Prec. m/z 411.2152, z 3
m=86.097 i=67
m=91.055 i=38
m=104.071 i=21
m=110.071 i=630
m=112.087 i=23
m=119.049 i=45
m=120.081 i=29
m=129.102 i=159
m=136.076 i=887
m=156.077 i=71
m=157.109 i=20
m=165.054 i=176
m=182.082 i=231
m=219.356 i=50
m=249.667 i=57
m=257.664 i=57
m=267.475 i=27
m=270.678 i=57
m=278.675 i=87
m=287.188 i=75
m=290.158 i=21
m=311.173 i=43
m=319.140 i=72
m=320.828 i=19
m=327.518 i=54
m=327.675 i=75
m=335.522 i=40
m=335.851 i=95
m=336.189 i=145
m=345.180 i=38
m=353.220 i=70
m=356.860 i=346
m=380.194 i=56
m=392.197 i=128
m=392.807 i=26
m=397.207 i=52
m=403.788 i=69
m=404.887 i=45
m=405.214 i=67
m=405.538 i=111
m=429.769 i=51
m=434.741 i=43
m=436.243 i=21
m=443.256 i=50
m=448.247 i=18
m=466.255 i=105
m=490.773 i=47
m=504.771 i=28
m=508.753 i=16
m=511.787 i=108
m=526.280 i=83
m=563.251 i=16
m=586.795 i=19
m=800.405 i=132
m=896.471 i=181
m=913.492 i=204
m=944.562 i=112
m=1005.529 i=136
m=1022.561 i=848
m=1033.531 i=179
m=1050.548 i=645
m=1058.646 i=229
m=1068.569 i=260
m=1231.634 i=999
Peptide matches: {"RSRRDELHY": "confident, 98%"}
Mods: none | Monoisotopic mass: 1230.6218 Da | Error: +1.6 ppm | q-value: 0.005 | Residues whose order the peaks leave open: R1-R4
Peaks accounted for:
- imm. L/I, 86.097
- imm. H, 110.071
- imm. R-17, 112.087
- imm. Y, 136.076
- y1, 182.082
- b4^2, 278.675
- y2, 319.140
- b5-17^2, 327.675
- b5^2, 336.189
- int. ELH, 380.194
- b6-17^2, 392.197
- parent-18^3, 405.214
- parent-17^3, 405.538
- b7-18^2, 448.247
- b6, 800.405
- b7-17, 896.471
- b7, 913.492
- a8, 1022.561
- b8-17, 1033.531
- b8, 1050.548
- parent, 1231.634

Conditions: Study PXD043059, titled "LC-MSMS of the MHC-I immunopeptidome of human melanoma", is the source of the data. The material is from Homo sapiens. The sample: extract: MHC class I immunoprecipitated peptides. Peptides analyzed as is, no protease digest. Acquired on orbitrap.